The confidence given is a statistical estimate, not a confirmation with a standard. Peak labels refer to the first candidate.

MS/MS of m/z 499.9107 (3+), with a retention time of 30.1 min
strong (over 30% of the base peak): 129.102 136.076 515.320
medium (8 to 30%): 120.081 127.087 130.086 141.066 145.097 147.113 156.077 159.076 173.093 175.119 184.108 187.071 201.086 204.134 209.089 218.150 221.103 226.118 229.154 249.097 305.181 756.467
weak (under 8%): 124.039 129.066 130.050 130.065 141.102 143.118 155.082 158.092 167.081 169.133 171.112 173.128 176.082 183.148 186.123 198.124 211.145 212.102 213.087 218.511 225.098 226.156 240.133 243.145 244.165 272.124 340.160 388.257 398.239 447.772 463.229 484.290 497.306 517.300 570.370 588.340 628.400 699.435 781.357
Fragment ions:
129.102: y1-18
147.113: y1
159.076: a2
130.086: y1-17
218.150: y2
187.071: b2
388.257: y4
588.340: y6
517.300: y5
781.357: b8
Likeliest peptide: GEVAHSAEEAEAVAK
Conf.: probable
Other possibilities: none
Modified residues: none | Calculated monoisotopic mass: 1496.7107 Da | Precursor mass error: -0.3 ppm | Explained intensity: 28% | Observed mass: 1496.710 Da | Stretches of unproven order: G1-E2, V3-E8, A12-V13

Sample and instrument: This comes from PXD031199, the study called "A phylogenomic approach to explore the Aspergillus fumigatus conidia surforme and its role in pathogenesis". The sample: material: conidial surface peptides (trypsin shaving); medium: potato dextrose agar. Proteins were digested with trypsin. Instrument used: Q Exactive HF.